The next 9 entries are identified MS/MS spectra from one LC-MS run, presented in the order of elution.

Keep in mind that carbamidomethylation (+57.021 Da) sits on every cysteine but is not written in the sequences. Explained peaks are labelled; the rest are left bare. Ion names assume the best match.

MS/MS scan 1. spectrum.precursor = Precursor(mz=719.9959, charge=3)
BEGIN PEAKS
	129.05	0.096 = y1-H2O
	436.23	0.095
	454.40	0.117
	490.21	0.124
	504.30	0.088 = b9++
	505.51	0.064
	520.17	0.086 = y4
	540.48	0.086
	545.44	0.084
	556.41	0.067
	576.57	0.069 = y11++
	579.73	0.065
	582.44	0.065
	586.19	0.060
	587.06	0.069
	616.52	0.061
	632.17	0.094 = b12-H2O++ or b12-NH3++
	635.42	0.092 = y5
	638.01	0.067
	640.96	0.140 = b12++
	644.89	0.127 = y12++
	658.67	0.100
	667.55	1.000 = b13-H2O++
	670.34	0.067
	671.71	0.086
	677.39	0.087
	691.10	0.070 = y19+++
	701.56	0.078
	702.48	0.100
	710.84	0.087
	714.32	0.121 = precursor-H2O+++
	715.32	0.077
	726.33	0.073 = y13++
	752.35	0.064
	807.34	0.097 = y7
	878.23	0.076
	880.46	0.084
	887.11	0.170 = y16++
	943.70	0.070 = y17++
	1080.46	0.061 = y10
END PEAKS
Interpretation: SGQLHALYHASDAGDDGCRK
ID confidence: high
Close rivals: none found
Precursor mass error: +0.0 ppm
Cleavages seen: 11 of 19
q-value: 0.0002
Precursor neutral mass: 2156.966 Da

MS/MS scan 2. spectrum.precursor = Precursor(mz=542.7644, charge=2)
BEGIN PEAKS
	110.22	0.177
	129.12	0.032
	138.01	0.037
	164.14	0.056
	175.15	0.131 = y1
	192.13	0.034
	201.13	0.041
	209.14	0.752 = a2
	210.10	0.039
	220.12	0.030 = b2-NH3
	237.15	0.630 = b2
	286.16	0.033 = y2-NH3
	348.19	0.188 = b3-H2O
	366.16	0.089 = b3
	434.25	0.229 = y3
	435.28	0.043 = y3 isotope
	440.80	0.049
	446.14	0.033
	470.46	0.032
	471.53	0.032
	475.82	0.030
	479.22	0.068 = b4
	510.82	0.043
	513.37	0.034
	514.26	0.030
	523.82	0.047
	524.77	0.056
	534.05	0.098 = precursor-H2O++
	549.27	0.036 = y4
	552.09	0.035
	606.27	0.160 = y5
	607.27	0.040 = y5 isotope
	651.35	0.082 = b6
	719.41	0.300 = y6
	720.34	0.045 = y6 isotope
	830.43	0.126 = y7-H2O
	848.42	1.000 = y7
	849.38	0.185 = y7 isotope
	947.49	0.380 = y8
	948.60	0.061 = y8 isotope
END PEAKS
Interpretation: HVELGDMQR
ID confidence: high
Close rivals: none found
Precursor mass error: +1.0 ppm
Cleavages seen: 7 of 8
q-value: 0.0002
Precursor neutral mass: 1083.514 Da

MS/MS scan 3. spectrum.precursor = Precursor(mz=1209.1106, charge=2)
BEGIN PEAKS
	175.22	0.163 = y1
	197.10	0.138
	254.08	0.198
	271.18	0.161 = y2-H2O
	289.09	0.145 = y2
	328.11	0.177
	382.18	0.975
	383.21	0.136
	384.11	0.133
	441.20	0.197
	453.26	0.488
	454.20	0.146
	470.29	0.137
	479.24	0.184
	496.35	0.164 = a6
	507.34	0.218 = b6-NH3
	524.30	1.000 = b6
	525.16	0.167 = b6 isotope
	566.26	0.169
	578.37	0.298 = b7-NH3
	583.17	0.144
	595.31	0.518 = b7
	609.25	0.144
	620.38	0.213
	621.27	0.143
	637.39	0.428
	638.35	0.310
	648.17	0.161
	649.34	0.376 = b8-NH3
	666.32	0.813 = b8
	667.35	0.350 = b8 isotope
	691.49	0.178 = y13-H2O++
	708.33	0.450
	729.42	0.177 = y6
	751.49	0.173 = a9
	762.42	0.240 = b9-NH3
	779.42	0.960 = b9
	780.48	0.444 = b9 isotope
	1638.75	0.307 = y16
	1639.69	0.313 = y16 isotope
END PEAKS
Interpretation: AAPVGQAAIPAAGGEPQSDAQQINR
ID confidence: fairly high
Close rivals: none found
Precursor mass error: -1.2 ppm
Cleavages seen: 7 of 24
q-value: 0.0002
Precursor neutral mass: 2416.207 Da

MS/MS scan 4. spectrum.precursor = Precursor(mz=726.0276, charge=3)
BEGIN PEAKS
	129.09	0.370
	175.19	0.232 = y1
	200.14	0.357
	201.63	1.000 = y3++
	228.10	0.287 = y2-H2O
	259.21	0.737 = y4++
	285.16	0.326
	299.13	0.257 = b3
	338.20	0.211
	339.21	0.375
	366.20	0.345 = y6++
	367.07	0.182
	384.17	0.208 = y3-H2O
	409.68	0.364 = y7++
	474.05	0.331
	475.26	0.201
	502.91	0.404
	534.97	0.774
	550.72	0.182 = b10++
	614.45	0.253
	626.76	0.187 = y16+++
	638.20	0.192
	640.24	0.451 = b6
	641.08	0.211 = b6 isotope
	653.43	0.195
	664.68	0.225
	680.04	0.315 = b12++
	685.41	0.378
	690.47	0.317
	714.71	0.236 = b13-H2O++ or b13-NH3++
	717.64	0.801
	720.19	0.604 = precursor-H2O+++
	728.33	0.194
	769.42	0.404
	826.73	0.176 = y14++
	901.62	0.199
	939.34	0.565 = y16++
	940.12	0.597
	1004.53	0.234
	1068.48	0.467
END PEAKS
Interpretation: AARPEDFILSEESVDDRAR
ID confidence: high
Close rivals: none found
Precursor mass error: +2.5 ppm
Cleavages seen: 9 of 18
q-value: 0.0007
Precursor neutral mass: 2175.061 Da

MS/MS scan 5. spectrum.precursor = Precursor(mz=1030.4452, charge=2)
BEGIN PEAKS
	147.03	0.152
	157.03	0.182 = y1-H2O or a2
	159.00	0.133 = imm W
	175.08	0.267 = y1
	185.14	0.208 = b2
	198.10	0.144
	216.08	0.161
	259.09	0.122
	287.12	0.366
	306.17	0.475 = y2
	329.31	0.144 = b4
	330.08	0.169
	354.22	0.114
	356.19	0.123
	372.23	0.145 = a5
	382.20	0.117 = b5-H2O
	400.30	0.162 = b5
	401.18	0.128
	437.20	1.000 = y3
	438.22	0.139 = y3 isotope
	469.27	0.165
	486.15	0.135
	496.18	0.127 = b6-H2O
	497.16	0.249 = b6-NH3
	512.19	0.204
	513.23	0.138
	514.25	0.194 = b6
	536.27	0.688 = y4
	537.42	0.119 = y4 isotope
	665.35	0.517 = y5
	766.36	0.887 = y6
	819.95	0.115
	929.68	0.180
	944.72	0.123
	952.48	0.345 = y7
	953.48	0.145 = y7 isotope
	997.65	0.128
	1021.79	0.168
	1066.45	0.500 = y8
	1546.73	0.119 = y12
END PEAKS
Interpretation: IASGANSDDYNWTEVMMR
ID confidence: high
Close rivals: none found
Precursor mass error: -0.8 ppm
Cleavages seen: 12 of 17
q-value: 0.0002
Precursor neutral mass: 2058.876 Da

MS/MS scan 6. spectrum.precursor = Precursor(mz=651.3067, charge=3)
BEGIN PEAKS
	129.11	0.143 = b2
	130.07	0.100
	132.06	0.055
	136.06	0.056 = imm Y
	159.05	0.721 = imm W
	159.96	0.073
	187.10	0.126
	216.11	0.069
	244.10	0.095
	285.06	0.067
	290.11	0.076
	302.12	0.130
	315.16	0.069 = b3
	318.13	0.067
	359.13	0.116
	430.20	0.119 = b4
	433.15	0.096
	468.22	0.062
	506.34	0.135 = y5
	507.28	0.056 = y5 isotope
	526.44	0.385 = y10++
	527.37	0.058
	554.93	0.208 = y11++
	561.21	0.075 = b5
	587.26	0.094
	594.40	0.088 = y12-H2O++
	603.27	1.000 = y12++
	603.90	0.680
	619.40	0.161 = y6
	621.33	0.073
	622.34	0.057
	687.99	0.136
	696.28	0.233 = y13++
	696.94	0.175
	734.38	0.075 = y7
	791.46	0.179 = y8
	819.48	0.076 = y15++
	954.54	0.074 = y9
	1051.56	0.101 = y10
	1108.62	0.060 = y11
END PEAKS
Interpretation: AGWDMWPGPYGDIGSSKK
ID confidence: high
Close rivals: none found
Precursor mass error: +2.5 ppm
Cleavages seen: 12 of 17
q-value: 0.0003
Precursor neutral mass: 1950.898 Da

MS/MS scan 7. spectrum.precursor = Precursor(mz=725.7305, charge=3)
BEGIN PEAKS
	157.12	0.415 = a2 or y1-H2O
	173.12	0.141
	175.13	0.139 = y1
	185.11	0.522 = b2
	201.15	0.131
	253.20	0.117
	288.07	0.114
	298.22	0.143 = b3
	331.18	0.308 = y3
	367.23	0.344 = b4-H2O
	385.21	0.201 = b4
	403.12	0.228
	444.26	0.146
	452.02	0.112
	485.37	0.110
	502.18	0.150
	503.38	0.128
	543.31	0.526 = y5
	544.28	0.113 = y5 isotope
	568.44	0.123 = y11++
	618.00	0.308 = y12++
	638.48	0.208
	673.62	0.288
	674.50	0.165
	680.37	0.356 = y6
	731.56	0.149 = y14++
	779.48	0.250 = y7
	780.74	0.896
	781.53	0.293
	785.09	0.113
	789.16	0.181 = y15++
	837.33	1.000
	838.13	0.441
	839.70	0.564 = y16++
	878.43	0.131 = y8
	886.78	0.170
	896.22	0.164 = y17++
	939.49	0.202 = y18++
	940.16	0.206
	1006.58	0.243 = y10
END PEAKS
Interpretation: ALLSITDNIVEGAVVHPDGVR
ID confidence: high
Close rivals: none found
Precursor mass error: +0.1 ppm
Cleavages seen: 15 of 20
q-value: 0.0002
Precursor neutral mass: 2174.170 Da

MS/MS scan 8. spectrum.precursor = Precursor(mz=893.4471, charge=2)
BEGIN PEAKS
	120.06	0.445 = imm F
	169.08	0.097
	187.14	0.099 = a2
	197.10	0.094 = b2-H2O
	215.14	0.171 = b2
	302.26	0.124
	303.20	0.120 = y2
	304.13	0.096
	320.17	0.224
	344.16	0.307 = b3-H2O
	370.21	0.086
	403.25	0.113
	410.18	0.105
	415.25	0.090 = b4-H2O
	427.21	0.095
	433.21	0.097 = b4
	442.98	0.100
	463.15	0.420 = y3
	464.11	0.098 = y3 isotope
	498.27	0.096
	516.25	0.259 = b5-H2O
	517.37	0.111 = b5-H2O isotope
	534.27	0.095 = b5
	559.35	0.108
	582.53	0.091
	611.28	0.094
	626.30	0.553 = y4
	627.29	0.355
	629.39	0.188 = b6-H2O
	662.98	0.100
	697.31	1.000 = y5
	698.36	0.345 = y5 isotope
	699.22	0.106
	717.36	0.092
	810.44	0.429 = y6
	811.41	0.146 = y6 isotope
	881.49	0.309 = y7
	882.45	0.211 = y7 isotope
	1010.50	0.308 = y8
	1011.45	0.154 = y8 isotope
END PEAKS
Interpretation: LTFATLEEAIAYCQR
ID confidence: high
Close rivals: none found
Precursor mass error: +1.6 ppm
Cleavages seen: 10 of 14
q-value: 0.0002
Precursor neutral mass: 1784.880 Da

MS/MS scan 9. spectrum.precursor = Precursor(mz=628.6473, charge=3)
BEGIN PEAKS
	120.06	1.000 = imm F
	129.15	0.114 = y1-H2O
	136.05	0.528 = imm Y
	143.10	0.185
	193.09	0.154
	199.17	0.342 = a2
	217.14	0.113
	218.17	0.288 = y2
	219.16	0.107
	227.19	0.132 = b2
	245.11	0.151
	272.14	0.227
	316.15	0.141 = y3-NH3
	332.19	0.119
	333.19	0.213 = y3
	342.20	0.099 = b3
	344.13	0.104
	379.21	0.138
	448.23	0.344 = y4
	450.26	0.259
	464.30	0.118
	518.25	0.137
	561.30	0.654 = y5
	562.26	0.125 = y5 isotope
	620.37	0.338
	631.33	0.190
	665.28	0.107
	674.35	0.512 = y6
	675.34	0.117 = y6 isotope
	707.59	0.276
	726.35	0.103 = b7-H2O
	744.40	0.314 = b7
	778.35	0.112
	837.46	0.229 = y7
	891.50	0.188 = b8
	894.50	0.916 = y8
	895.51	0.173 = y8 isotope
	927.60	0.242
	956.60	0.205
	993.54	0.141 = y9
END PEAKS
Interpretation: LIDSDEAFVGYLLDDAK
ID confidence: high
Close rivals: none found
Precursor mass error: +0.0 ppm
Cleavages seen: 11 of 16
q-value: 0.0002
Precursor neutral mass: 1882.920 Da

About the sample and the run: The study's record names Rhizobium sp. Leaf68 and Sphingomonas sp. Leaf257. Proteolysis: trypsin. The instrument was Orbitrap Fusion, and the fragmentation method was HCD. MS2 resolution: low (0.5 m/z tolerance).